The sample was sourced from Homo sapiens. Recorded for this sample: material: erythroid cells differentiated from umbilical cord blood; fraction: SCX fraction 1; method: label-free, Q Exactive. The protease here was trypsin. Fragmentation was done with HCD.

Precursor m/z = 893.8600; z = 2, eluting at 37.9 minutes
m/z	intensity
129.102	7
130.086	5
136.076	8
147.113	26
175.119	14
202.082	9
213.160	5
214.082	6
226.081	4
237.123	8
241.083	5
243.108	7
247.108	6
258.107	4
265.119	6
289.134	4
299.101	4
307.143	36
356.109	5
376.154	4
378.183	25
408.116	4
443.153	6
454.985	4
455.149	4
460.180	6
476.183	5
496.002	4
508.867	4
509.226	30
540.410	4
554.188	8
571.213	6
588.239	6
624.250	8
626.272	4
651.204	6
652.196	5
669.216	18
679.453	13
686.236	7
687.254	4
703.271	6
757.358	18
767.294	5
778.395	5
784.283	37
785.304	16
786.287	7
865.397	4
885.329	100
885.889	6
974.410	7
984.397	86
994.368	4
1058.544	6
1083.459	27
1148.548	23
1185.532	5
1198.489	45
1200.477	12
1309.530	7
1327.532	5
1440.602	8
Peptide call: GSSNNQDVVTC(cam)DMAC(cam)K with an M+1 precursor (0.90)
Molecular formula: C67H112N22O29S3; Monoisotopic mass: 1784.7128 Da; Explained intensity: 67%; Bonds covered: 12 of 15; Source protein: Transmembrane protein 214 (TMEM214, Q6NUQ4); Protein positions: 454-469
Annotated peaks: y1-H2O = 129.102; y1-NH3 = 130.086; y1 = 147.113; internal SN = 202.082; b3-H2O = 214.082; internal NQ = 243.108; y2-H2O = 289.134; y2 = 307.143; y3 = 378.183; b5-NH3 = 443.153; b5 = 460.180; internal VTC(cam)D = 476.183; y4 = 509.226; b6-NH3 = 571.213; b6 = 588.239; y5 = 624.250; b7-NH3 = 686.236; b7 = 703.271; y6 = 784.283; b8-NH3 = 785.304; y7 = 885.329; y8 = 984.397; y9 = 1083.459; y10 = 1198.489; y11-NH3 = 1309.530; y12 = 1440.602